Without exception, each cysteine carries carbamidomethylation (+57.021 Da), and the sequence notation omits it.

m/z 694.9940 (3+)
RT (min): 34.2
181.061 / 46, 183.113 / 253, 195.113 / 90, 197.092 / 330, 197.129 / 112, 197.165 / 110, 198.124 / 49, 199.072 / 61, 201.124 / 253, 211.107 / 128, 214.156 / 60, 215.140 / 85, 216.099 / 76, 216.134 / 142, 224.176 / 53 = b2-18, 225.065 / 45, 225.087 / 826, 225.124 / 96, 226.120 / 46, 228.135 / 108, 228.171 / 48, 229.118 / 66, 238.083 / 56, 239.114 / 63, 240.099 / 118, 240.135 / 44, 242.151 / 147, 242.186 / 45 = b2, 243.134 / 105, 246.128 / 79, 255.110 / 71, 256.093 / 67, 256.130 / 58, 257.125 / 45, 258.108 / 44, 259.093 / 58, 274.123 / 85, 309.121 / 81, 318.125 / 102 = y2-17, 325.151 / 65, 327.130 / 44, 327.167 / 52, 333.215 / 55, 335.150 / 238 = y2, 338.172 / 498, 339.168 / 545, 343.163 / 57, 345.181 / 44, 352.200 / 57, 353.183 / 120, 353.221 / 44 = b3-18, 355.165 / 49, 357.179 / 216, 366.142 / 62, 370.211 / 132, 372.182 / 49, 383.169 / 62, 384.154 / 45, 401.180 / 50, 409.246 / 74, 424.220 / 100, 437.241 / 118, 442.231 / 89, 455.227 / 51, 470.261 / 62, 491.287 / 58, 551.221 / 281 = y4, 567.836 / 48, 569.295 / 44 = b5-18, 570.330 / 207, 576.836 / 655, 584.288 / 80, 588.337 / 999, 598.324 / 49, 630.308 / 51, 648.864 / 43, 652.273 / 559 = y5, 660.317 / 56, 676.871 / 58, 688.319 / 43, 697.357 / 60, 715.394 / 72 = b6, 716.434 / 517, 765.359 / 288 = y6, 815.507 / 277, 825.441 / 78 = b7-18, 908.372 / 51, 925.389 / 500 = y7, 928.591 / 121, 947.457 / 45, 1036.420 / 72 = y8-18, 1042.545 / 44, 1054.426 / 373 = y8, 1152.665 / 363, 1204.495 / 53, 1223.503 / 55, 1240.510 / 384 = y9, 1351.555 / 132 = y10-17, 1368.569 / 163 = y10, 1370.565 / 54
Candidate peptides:
* KLEESKQWECLTSECR - 99%
Elemental formula: C86H139N25O31S2
Mass error: +4.4 ppm
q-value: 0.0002
Organism: Homo sapiens
Stretches of unproven order: K1-L2, E3-K6, S13-E14, C15-R16

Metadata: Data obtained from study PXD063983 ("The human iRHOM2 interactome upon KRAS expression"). The biological material was derived from Homo sapiens. Sample conditions: material: cells (anti-HA immunoprecipitate); genotype: HA-iRhom2 wild type; treatment: GFP control; medium: DMEM high glucose with 10% FBS; extract: anti-HA pull-down, on-bead tryptic digest. The proteins had been digested by trypsin. Peptides were fragmented with HCD and the spectra were recorded on Q Exactive.